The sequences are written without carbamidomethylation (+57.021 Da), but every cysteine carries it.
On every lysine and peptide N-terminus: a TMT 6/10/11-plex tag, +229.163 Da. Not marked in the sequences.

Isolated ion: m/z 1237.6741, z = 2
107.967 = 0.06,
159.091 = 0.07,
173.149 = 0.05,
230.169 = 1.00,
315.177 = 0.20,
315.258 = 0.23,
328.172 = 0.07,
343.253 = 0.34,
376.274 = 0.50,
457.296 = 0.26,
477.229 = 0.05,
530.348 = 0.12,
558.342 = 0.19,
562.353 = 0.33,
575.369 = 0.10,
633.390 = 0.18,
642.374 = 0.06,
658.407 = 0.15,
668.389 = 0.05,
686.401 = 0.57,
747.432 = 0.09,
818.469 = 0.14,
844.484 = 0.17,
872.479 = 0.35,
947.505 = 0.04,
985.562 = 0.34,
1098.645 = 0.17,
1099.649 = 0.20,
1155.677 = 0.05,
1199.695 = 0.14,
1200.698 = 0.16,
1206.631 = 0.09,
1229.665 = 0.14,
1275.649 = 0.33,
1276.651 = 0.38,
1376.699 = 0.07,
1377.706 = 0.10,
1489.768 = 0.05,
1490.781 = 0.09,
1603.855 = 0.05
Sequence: INTQWLLTS[Dehydrated]GTTEANAWK (85%)
Theoretical neutral mass: 2473.3371 Da; Explained intensity: 89%; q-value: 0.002; Species: Streptomyces avidinii; Stretches of unproven order: G10-T12
Annotation: 159.091 [immonium W], 230.169 [cleaved tag], 315.258 [a1], 343.253 [b1], 376.274 [y1], 457.296 [b2], 530.348 [a3], 558.342 [b3], 562.353 [y2], 633.390 [y3], 658.407 [a4], 668.389 [b4-H2O], 686.401 [b4], 747.432 [y4], 818.469 [y5], 844.484 [a5], 872.479 [b5], 947.505 [y6], 985.562 [b6], 1098.645 [b7], 1099.649 [b7 M+1], 1199.695 [b8], 1200.698 [b8 M+1], 1206.631 [y9], 1275.649 [y10], 1276.651 [y10 M+1], 1376.699 [y11], 1377.706 [y11 M+1], 1489.768 [y12], 1490.781 [y12 M+1]

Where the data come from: The material is from Mus musculus. Experimental condition: material: CD4+ T cell blasts; extract: streptavidin affinity purification; mixed: p110δ-AviTag vs control pull-down, unstimulated vs TCR-stimulated. The digest was prepared with trypsin. Spectra were acquired by HCD fragmentation; the instrument was Q Exactive Plus.